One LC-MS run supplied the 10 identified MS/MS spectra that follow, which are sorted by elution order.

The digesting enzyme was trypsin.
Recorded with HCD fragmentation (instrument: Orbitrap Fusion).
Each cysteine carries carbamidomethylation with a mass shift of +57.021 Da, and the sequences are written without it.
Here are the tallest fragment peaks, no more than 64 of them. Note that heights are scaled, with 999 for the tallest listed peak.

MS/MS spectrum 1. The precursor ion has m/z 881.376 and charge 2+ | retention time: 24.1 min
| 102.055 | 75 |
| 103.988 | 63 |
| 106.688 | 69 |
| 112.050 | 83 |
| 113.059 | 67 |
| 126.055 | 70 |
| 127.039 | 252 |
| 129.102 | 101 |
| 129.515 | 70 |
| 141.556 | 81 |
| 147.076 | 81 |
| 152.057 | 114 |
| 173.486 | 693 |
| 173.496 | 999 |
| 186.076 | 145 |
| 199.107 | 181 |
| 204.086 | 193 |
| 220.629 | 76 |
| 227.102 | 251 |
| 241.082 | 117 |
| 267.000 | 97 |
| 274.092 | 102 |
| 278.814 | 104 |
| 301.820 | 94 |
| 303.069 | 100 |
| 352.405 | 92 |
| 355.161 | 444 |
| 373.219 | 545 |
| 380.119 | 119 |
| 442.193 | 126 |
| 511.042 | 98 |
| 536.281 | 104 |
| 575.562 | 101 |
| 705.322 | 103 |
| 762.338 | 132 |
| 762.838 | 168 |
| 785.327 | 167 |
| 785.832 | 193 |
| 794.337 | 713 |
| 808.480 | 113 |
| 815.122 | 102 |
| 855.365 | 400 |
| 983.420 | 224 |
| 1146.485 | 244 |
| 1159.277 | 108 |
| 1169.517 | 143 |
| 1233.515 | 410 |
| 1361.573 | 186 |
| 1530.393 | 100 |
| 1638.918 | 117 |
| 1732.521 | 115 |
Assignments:
373.219: y3
536.281: y4
855.365: y7
983.420: y8
1146.485: y9
1233.515: y10
1361.573: y11
794.337: y13++
1169.517: y10-CH4SO
762.338: y13-CH4SO++
785.327: y13-H2O++
785.832: y13-NH3++
147.076: a2
355.161: int(PEQ)
442.193: int(SPEQ)
102.055: Imm-E
762.838: y13-CH4SO++ isotope
Possible peptides:
1. SSPEQSYQGDM[Oxidation]YPTR, confident
Modifications: oxidation on M11; Elemental formula: C73H108N20O29S; Calculated monoisotopic mass: 1760.7312 Da; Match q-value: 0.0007; Species: Homo sapiens

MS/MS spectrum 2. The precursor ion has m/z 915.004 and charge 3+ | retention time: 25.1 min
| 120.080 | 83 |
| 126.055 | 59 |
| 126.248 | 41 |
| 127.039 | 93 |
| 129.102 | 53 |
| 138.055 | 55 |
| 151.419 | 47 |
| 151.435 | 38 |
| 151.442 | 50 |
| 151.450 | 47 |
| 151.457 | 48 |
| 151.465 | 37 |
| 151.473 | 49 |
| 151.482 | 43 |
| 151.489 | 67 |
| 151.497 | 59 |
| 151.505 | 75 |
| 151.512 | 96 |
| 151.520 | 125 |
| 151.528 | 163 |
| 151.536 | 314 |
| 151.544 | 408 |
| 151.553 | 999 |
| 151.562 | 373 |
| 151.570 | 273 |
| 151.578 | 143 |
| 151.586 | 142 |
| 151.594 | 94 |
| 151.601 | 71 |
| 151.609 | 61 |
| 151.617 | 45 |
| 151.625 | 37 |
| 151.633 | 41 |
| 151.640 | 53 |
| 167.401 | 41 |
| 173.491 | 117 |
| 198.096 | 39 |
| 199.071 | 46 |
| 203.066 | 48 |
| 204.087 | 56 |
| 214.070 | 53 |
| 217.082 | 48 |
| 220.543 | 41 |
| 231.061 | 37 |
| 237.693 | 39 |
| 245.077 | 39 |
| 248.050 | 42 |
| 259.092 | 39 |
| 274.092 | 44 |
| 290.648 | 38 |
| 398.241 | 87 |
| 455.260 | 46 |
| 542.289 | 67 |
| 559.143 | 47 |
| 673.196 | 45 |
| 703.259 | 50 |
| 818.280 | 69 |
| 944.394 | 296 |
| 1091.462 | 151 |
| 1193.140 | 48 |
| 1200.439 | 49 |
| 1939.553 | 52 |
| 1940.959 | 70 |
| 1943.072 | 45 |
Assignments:
398.241: y4
455.260: y5
542.289: y6
944.394: y10
1091.462: y11
703.259: b7
818.280: b8
129.102: y1-H2O
120.080: Imm-F
Possible peptides:
1. GGDDKDDDEDDSGDDTFGDDDSGPGPK, probable
Modifications: none; Elemental formula: C106H151N29O57; Calculated monoisotopic mass: 2741.9809 Da; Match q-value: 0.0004; Species: Homo sapiens

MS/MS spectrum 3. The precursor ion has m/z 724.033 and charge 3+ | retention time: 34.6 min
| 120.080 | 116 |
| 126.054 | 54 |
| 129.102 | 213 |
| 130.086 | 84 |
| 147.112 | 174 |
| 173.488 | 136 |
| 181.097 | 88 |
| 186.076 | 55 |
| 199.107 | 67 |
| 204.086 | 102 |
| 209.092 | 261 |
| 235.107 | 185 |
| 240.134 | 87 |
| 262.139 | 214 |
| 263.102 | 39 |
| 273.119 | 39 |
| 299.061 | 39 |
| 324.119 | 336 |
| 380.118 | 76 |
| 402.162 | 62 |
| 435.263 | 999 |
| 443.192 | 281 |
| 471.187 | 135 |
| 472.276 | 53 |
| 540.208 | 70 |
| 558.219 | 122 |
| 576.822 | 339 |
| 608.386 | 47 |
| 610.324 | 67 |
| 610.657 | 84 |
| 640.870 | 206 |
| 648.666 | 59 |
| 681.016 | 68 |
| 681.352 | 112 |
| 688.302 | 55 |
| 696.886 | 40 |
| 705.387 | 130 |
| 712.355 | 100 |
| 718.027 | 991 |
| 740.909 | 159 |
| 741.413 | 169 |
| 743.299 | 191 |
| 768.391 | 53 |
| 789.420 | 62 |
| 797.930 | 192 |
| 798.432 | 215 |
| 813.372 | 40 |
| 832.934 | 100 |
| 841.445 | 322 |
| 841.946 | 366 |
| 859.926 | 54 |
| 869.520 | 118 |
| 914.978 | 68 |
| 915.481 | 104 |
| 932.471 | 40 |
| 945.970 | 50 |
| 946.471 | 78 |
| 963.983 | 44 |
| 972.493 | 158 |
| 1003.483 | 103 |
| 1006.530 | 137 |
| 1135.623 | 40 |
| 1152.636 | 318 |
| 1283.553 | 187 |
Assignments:
147.112: y1
262.139: y2
472.276: y4
869.520: y7
435.263: y7++
1152.636: y10
576.822: y10++
640.870: y11++
705.387: y12++
740.909: y13++
797.930: y14++
841.445: y15++
914.978: y16++
610.324: y16+++
972.493: y17++
648.666: y17+++
681.016: y18+++
129.102: y1-H2O
130.086: y1-NH3
789.420: y14-NH3++
832.934: y15-NH3++
963.983: y17-NH3++
209.092: b2-H2O
324.119: b3-H2O
471.187: b4-H2O
558.219: b5-H2O
743.299: b7-H2O
1283.553: b12-H2O
945.970: b17-H2O++
946.471: b17-NH3++
1003.483: b18-H2O++
199.107: a2
718.027: p-H2O+++
235.107: int(FS)
263.102: int(DF)
273.119: int(SNA)
402.162: int(SNAE)
120.080: Imm-F
610.657: y16+++ isotope
681.352: y18+++ isotope
741.413: y13++ isotope
798.432: y14++ isotope
841.946: y15++ isotope
915.481: y16++ isotope
Possible peptides:
1. EPDFSNAEKPADIRQPIDK, confident
Modifications: none; Elemental formula: C94H148N26O33; Calculated monoisotopic mass: 2169.0702 Da; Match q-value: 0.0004

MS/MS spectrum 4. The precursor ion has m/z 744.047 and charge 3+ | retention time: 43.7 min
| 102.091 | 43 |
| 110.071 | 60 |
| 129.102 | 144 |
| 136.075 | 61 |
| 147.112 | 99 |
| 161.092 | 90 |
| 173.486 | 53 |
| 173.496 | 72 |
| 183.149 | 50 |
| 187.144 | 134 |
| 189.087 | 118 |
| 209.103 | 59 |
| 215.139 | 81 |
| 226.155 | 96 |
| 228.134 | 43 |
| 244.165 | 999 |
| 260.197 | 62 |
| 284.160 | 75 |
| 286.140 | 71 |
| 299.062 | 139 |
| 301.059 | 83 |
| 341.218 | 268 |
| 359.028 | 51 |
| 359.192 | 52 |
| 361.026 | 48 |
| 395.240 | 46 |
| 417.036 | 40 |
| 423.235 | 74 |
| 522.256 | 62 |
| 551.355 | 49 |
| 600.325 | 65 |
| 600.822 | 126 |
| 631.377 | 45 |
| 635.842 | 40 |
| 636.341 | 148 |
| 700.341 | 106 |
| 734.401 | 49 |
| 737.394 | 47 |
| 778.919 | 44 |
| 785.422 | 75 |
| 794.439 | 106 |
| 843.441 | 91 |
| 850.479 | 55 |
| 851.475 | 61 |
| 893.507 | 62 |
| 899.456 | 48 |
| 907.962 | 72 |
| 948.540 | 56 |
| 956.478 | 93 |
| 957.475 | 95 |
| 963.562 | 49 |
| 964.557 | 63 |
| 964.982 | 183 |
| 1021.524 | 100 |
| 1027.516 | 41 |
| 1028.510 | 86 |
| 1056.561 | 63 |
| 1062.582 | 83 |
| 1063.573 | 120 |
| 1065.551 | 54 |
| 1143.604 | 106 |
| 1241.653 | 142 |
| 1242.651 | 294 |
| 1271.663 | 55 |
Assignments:
147.112: y1
260.197: y2
631.377: y5
794.439: y6
893.507: y7
1056.561: y8
1143.604: y9
778.919: y13++
843.441: y14++
907.962: y15++
964.982: y16++
1021.524: y17++
189.087: b2
129.102: y1-H2O
284.160: b3-H2O
161.092: a2
136.075: Imm-Y
Possible peptides:
1. TSLNEEEGKVSYVYNKELK, confident
Modifications: none; Elemental formula: C98H156N24O35; Calculated monoisotopic mass: 2229.1165 Da; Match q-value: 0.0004
Looks chimeric with: TIAHNSLLIYDPK/2 at m/z 742.91, with b2 215.139, y2 244.165, y3 359.192, b4 423.235, y4 522.256, b7 737.394, b8 850.479, y8 948.540, b9 963.562, y9 1062.582, b11 1241.653

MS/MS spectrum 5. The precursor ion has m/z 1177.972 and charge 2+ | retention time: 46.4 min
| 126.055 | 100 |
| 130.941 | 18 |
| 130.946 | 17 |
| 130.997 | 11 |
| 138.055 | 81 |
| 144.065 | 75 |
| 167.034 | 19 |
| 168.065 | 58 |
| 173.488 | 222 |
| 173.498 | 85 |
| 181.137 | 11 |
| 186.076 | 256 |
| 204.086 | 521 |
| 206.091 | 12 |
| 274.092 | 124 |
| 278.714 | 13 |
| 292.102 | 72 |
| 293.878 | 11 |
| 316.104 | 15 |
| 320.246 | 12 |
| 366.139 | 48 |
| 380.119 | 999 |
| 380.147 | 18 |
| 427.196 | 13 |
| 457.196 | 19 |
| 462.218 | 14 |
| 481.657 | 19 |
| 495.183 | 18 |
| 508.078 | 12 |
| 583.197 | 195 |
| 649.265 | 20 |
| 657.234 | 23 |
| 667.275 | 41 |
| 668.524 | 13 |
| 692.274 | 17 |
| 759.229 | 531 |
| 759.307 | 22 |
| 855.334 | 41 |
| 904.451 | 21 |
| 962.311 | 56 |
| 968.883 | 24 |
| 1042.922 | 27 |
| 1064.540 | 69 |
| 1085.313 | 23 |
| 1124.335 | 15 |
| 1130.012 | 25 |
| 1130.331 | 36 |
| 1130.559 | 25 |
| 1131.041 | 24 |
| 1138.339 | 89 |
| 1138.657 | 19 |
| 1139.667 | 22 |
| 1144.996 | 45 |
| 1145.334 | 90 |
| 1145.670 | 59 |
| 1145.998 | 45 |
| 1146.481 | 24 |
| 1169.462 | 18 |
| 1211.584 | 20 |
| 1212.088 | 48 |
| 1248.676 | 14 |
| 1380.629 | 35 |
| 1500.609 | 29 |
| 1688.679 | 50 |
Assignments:
462.218: y4
692.274: y6
855.334: y7
1688.679: y14
968.883: y16++
667.275: b6
1500.609: b13
649.265: b6-H2O
1169.462: p-NH3++
Possible peptides:
1. GDVFTM[Oxidation]PEDEYTVYDDGEEK, probable
Modifications: oxidation on M6; Elemental formula: C101H143N21O42S; Calculated monoisotopic mass: 2353.9420 Da; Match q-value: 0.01; Species: Homo sapiens

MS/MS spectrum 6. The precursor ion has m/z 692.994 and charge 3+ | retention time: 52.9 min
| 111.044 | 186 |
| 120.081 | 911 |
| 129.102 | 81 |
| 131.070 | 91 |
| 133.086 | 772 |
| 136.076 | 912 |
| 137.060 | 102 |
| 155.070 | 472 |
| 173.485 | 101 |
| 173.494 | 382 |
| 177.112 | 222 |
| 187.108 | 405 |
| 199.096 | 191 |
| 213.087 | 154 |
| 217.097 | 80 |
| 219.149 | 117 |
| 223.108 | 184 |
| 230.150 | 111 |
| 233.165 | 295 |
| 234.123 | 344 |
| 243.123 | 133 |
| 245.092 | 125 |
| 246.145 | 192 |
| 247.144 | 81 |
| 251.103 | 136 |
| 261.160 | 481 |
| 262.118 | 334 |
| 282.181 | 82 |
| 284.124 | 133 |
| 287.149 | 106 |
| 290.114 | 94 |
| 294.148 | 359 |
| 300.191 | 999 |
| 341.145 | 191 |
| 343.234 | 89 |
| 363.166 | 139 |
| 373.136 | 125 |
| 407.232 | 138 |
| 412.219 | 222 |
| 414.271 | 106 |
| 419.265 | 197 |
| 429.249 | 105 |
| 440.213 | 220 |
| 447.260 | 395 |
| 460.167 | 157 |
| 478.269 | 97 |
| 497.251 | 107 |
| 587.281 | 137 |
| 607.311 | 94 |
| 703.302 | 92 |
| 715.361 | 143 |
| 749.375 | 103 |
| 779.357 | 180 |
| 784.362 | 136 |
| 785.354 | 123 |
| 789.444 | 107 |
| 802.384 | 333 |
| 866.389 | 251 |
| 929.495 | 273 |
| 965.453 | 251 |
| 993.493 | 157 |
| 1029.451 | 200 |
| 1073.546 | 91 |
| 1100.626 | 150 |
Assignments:
294.148: y2
407.232: y3
478.269: y4
607.311: y5
779.357: y7
866.389: y8
1029.451: y9
262.118: b2
363.166: b3
703.302: b7
129.102: y1-H2O
230.150: y2-CH4SO
343.234: y3-CH4SO
414.271: y4-CH4SO
715.361: y7-CH4SO
965.453: y9-CH4SO
245.092: b2-NH3
784.362: b8-H2O
234.123: a2
284.124: int(PDA)
341.145: int(PDAG)
373.136: int(GDEA)
440.213: int(PDAGV)
587.281: int(PDAGVF)
120.081: Imm-F
136.076: Imm-Y
Possible peptides:
1. NFTPDAGVFVYSGDEAIM[Oxidation]K, confident
Modifications: oxidation on M18; Elemental formula: C93H137N21O31S; Calculated monoisotopic mass: 2075.9510 Da; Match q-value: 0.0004

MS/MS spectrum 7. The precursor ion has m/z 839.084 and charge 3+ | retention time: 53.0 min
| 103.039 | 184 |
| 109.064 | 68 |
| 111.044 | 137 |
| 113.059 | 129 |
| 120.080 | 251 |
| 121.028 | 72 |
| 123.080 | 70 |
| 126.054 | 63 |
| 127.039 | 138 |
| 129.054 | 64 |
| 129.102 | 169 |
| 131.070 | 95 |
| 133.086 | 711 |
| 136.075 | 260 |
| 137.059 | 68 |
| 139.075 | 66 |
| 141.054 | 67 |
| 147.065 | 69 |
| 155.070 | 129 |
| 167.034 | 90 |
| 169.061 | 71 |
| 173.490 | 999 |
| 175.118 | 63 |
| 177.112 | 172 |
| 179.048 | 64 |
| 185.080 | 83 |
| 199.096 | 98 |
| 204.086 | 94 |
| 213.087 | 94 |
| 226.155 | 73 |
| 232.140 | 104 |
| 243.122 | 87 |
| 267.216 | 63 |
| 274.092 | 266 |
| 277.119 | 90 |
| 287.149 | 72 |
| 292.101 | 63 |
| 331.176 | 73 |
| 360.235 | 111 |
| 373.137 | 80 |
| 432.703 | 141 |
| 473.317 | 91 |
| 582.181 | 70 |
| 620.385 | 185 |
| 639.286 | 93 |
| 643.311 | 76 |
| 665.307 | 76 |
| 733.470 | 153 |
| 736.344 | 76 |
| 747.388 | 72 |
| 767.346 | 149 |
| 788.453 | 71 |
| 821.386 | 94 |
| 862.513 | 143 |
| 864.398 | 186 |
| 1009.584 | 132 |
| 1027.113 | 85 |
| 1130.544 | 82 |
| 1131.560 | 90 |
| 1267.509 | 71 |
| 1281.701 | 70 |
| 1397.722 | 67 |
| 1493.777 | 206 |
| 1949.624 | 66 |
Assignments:
175.118: y1
232.140: y2
360.235: y3
473.317: y4
620.385: y5
733.470: y6
862.513: y7
1009.584: y8
1281.701: y11
1493.777: y13
747.388: y13++
1130.544: y20++
639.286: int(PGEFHA)
665.307: int(PPGEFH)
120.080: Imm-F
Possible peptides:
1. ASPPGEFHAQPDNGTFELFIKGR, confident
Modifications: none; Elemental formula: C114H167N31O34; Calculated monoisotopic mass: 2514.2292 Da; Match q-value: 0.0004

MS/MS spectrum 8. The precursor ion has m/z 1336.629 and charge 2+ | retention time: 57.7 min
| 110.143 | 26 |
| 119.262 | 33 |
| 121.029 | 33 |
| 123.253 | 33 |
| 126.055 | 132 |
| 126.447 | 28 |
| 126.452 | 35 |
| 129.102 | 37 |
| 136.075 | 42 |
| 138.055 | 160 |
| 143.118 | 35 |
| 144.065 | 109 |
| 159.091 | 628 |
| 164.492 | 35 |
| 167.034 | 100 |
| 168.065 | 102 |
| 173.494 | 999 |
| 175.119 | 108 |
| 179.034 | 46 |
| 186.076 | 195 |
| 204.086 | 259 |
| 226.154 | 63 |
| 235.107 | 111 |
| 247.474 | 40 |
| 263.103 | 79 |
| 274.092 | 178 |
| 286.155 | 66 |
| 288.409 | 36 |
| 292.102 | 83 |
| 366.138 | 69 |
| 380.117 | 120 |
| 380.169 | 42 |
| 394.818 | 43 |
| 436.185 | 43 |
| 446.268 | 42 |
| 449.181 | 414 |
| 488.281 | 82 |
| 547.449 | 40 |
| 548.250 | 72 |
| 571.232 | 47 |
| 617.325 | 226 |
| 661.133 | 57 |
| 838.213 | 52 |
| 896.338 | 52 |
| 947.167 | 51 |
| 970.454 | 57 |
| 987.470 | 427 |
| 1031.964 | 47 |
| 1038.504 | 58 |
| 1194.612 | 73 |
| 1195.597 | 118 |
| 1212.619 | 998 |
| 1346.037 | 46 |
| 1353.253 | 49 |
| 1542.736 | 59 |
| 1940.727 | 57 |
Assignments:
175.119: y1
488.281: y4
617.325: y5
987.470: y9
1212.619: y11
1542.736: y14
263.103: b2
449.181: b3
548.250: b4
970.454: y9-NH3
1194.612: y11-H2O
1195.597: y11-NH3
235.107: a2
226.154: int(PK)
286.155: int(WV)
436.185: int(GTNY)
571.232: int(PGTDEA)
136.075: Imm-Y
159.091: Imm-W
Possible peptides:
1. DFWVFGTNYTNDPKPGTDEALER, probable
Modifications: none; Elemental formula: C120H170N30O40; Calculated monoisotopic mass: 2671.2191 Da; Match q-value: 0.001

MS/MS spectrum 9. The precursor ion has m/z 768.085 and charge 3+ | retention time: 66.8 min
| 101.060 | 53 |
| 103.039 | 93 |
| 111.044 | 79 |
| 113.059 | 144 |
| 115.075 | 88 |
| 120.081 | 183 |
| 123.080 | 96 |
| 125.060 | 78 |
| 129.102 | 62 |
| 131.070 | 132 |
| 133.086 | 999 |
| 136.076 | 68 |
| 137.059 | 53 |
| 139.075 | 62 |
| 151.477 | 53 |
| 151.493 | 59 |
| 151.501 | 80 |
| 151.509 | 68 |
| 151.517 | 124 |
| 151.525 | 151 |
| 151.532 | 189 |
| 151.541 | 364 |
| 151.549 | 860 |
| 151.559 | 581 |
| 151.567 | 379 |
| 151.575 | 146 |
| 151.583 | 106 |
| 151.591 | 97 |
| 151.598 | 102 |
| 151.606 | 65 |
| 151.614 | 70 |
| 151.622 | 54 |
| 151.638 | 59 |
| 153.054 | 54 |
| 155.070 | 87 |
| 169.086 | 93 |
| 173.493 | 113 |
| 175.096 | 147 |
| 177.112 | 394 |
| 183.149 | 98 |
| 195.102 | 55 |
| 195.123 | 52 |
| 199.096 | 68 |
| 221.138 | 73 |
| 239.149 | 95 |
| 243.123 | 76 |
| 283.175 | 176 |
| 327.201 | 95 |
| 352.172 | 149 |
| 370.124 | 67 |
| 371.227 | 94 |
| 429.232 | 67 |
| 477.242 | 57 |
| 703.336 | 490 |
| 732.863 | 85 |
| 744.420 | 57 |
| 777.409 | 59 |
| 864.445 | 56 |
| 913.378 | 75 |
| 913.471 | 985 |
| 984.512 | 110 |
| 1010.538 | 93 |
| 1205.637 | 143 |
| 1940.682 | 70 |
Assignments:
477.242: y5
703.336: y7
352.172: y7++
913.471: y9
984.512: y10
777.409: b7
864.445: b8
1205.637: b11
429.232: int(SLLD)
120.081: Imm-F
Possible peptides:
1. TDKTIAFSLLDLAPIPEGSSAR, probable
Modifications: none; Elemental formula: C102H168N26O34; Calculated monoisotopic mass: 2301.2216 Da; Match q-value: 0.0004

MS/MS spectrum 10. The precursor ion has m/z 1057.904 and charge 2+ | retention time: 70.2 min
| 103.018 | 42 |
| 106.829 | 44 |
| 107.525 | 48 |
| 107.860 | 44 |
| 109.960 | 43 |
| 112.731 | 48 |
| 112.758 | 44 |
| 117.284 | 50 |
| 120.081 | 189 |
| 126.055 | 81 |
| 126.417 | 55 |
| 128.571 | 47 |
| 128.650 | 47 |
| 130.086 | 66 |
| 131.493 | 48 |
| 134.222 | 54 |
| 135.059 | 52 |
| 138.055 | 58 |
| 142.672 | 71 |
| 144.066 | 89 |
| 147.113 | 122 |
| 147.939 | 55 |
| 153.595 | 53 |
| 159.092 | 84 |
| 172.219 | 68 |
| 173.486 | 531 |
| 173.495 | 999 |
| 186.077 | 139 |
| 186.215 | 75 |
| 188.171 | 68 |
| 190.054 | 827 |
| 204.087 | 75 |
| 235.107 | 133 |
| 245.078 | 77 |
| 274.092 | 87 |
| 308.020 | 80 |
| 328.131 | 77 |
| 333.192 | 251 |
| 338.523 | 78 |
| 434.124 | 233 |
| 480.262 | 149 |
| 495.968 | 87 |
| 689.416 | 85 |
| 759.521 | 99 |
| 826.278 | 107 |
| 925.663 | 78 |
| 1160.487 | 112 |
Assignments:
147.113: y1
333.192: y2
480.262: y3
1160.487: y9
190.054: b1
434.124: b3
826.278: b6
130.086: y1-NH3
120.081: Imm-F
159.092: Imm-W
Possible peptides:
1. [Acetyl]-M[Oxidation]EDFNMESDSFEDFWK, probable
Modifications: acetylation on the N-terminus and oxidation on M1; Elemental formula: C93H123N19O34S2; Calculated monoisotopic mass: 2113.7921 Da; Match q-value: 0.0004; Species: Homo sapiens